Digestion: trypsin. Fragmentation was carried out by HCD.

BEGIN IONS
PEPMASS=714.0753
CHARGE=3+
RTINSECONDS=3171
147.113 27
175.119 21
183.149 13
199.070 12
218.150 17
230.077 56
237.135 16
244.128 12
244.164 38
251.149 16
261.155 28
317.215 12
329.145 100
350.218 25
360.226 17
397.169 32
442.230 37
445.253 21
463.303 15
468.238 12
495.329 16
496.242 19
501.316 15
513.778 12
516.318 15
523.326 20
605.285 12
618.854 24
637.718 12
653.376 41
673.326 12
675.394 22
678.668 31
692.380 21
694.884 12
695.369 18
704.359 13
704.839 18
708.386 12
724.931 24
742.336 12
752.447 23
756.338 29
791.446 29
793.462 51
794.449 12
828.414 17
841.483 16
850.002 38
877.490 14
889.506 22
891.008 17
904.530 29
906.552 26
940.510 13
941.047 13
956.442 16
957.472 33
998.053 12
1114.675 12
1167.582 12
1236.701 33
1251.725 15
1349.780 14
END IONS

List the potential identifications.
NDVILHVLPLHHVHGVVNK, 99%

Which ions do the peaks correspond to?
y1+ at 147.113; y2+ at 261.155; y3+ at 360.226; y5+ at 516.318; y6+ at 653.376; y7+ at 752.447; y8+ at 889.506; y8++ at 445.253; y9++ at 513.778; y11+ at 1236.701; y11++ at 618.854; y12+ at 1349.780; y12++ at 675.394; y13++ at 724.931; y14++ at 793.462; y15++ at 850.002; y16++ at 906.552; y17+++ at 637.718; b2+ at 230.077; b3+ at 329.145; b4+ at 442.230; b6+ at 692.380; b7+ at 791.446; b8+ at 904.530; b10+ at 1114.675; b11+ at 1251.725; b12++ at 694.884; b15++ at 841.483; b16++ at 891.008; y2-NH3+ at 244.128; internal-HV at 237.135; internal-LH at 251.149; internal-LHV at 350.218; internal-VILH at 463.303